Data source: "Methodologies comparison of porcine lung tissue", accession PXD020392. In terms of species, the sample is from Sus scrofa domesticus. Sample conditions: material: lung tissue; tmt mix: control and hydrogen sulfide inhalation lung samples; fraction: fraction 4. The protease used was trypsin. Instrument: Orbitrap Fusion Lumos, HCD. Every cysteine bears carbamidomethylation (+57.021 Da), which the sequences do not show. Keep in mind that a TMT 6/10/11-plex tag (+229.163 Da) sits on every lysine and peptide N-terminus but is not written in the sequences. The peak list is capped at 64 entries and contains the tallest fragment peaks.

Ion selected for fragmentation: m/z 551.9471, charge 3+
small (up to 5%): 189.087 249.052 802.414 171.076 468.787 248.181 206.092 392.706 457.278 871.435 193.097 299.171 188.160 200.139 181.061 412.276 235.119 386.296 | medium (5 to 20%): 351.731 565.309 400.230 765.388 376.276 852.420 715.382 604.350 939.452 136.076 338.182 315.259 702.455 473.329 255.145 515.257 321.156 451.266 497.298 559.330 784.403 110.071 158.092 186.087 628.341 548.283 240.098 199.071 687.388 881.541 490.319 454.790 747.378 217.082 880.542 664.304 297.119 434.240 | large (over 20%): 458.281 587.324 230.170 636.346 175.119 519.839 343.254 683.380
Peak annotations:
mz,ion
136.076,imm. Y
158.092,y1-NH3
175.119,y1
186.087,int AN
189.087,int SE-CO
199.071,int SE-H2O
217.082,int SE
230.170,whole tag
299.171,int ANL
315.259,a1
321.156,y2-NH3
338.182,y2
343.254,b1
434.240,y3-NH3
451.266,y3
458.281,b2
548.283,y4-NH3
559.330,a3
565.309,y4
587.324,b3
636.346,y5
687.388,a4
715.382,b4
747.378,y6-H2O
765.388,y6
784.403,b5-H2O
802.414,b5
852.420,y7
871.435,b6-H2O
939.452,y8
Assignment: LN[+0.9840]EQSSEANLYR, almost certain
Modified residues: deamidation on N2
Formula: C67[13C]4H113N18[15N]O26
Mass error: -0.8 ppm
Matched intensity: 65%
Bonds covered: 11 of 11
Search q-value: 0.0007
Residues the ladder does not order: none